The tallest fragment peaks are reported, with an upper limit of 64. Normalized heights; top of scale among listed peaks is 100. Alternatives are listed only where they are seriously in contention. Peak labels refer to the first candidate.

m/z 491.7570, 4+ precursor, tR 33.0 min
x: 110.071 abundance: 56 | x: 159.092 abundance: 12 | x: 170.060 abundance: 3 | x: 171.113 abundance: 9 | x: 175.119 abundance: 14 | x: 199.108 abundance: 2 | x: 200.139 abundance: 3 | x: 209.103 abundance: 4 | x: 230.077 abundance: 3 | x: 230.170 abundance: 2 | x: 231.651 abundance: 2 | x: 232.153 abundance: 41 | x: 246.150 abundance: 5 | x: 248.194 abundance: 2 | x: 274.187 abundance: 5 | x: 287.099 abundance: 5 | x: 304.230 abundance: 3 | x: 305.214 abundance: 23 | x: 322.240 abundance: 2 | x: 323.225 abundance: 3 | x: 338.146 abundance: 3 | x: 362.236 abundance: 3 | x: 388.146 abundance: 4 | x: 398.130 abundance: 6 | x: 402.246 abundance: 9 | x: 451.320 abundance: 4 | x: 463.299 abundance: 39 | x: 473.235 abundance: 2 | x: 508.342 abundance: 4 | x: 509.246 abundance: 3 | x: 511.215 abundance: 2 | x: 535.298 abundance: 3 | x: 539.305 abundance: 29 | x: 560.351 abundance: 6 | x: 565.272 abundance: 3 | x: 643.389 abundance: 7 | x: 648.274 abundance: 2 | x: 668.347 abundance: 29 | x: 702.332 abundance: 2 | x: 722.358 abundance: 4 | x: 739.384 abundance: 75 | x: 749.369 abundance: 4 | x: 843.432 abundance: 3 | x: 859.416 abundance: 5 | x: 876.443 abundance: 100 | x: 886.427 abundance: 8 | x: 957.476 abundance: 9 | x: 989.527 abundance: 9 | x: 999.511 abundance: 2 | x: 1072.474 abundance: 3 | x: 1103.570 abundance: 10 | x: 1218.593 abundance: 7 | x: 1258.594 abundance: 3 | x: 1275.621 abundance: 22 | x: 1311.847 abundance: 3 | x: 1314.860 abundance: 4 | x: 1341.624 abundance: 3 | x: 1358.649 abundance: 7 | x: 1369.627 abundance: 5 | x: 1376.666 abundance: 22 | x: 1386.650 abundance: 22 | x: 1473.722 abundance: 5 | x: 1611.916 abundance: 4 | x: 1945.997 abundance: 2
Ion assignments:
- 175.119: y1
- 274.187: y2
- 402.246: y3
- 539.305: y4
- 668.347: y5
- 739.384: y6
- 876.443: y7
- 989.527: y8
- 1103.570: y9
- 1218.593: y10
- 1275.621: y11
- 1376.666: y12
- 1473.722: y13
- 722.358: y6-17
- 859.416: y7-17
- 1258.594: y11-17
- 1358.649: y12-18
- 843.432: b5-18
- 957.476: b6-18
- 463.299: a1
- 560.351: a2
- 171.113: int PT-28
- 199.108: int PT
- 209.103: int HA
- 230.077: int DN
- 287.099: int GDN
- 338.146: int HAE
- 388.146: int TGDN
- 110.071: H immonium
- 159.092: W immonium
- 305.214: whole tag
ID: [TMTpro]-WPTGDNIHAEHQVR
Est. probability: 99%
Molecular formula: C80[13C]7H131N25[15N]2O25; Theoretical neutral mass: 1962.9985 Da; Error: +0.2 ppm; Matched intensity: 76%; Bonds covered: 13 of 13; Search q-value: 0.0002; Protein match: Pumilio homolog 1 (Pum1, A6ISP6); Species: Rattus norvegicus; Order taken from the database: none

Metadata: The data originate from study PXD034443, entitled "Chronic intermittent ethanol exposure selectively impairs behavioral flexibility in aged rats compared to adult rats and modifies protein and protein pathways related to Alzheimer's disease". The sample was obtained from Rattus norvegicus. Sample conditions: material: hippocampus; time: aged (70 weeks old at start); tmt mix: ethanol gavage and water gavage rats; fraction: 23. Peptides were produced with trypsin as the protease. What were the spectra measured on? Q Exactive HF.